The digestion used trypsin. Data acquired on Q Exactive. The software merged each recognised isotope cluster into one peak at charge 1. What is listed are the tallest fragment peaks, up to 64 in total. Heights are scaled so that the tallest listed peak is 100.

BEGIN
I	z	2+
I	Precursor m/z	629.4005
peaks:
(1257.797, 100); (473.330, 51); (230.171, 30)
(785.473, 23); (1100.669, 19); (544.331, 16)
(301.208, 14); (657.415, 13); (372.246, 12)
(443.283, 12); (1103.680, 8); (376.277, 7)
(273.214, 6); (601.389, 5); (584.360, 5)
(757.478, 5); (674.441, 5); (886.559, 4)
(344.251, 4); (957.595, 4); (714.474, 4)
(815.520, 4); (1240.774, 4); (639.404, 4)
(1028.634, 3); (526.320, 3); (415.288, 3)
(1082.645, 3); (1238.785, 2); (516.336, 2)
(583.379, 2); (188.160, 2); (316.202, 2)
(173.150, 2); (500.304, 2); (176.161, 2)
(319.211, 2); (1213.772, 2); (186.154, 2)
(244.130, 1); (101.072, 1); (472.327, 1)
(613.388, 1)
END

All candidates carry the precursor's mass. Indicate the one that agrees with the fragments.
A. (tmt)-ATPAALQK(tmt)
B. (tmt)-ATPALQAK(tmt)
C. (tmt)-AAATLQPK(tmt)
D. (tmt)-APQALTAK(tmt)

(C)

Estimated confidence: firm
Marked peaks: immonium Q at 101.072 | intact tag at 230.171 | internal-AAT at 244.130 | a(1) at 273.214 | b(1) at 301.208 | a(2) at 344.251 | b(2) at 372.246 | y(1) at 376.277 | a(3) at 415.288 | b(3) at 443.283 | y(2) at 473.330 | a(4) at 516.336 | b(4)-H2O at 526.320 | b(4) at 544.331 | y(3)-H2O at 583.379 | y(3)-NH3 at 584.360 | y(3) at 601.389 | b(5)-H2O at 639.404 | b(5) at 657.415 | y(4) at 714.474 | a(6) at 757.478 | b(6) at 785.473 | y(5) at 815.520 | y(6) at 886.559 | y(7) at 957.595 | parent at 1257.797